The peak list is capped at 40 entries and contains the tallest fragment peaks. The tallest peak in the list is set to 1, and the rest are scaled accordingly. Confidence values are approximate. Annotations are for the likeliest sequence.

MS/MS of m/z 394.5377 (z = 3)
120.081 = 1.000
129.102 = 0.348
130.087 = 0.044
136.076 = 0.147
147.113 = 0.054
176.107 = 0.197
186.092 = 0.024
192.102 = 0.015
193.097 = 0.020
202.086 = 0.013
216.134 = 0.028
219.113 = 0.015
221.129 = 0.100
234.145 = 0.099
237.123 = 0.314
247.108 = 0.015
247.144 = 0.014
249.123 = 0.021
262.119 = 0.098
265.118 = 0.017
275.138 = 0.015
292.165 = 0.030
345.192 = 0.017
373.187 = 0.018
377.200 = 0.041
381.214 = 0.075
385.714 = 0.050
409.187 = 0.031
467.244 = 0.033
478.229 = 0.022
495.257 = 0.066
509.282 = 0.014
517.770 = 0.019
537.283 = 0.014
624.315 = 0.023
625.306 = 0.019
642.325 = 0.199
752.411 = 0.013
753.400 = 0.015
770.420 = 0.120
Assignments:
147.11,y1 +K
234.15,y2 +S
381.21,y3 +F
495.26,y4 +N
642.33,y5 +F
770.42,y6 +K
385.71,y6^2+
467.24,y7^2+ +Y
517.77,y8^2+ +T
249.12,b2 +FT
129.10,y1-18
130.09,y1-17
216.13,y2-18
478.23,y4-17
624.32,y5-18
752.41,y6-18
753.40,y6-17
377.20,y6-17^2+
221.13,a2
237.12,TY-28 internal
247.11,TY-18 internal
262.12,FN internal
265.12,TY internal
292.17,YK internal
409.19,FNF internal
537.28,KFNF internal
120.08,imm(F)
136.08,imm(Y)
Assignment: FTYKFNFSK
Certainty: near certain
Also possible: none
Modifications: none
Chemical formula: C59H80N12O14
Monoisotopic mass: 1180.5917 Da
Precursor mass error: -0.4 ppm
Share of listed intensity explained: 89%
Neutral mass: 1180.591 Da

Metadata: Fragmentation = HCD. These are synthetic peptides, not a digest.